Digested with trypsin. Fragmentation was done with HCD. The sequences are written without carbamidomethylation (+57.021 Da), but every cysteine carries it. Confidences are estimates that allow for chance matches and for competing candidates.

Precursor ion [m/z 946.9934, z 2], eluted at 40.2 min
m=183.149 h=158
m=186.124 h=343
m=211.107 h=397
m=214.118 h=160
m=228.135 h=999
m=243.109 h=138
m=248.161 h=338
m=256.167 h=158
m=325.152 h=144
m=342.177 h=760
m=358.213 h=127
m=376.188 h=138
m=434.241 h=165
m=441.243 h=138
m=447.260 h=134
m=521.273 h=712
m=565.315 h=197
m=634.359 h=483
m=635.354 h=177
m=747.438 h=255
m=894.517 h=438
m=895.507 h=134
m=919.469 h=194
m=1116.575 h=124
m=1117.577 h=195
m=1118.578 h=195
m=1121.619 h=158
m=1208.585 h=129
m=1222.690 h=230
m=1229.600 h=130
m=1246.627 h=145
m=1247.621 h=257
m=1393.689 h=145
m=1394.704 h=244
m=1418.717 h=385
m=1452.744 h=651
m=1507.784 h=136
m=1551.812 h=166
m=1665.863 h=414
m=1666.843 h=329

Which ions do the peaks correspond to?
186.124 → internal NV-CO
211.107 → b2-NH3
214.118 → internal NV
228.135 → b2
243.109 → internal QN
248.161 → y2
325.152 → b3-NH3
342.177 → b3
434.241 → y3
441.243 → b4
521.273 → y4
634.359 → y5
747.438 → y6
894.517 → y7
1222.690 → y10
1452.744 → y12
1551.812 → y13
1665.863 → y14

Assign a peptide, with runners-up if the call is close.
1. VQNVDDTNIFIISWTK: very high, 99%

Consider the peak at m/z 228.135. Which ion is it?
The peak at m/z 228.135 is assigned to b2, which represents the first 2 residues (VQ), charge 1+.

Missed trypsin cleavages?
Count: 0.

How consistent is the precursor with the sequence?
The expected m/z is 946.9913, making the error +2.3 ppm.

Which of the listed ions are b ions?
b2, b3 and b4.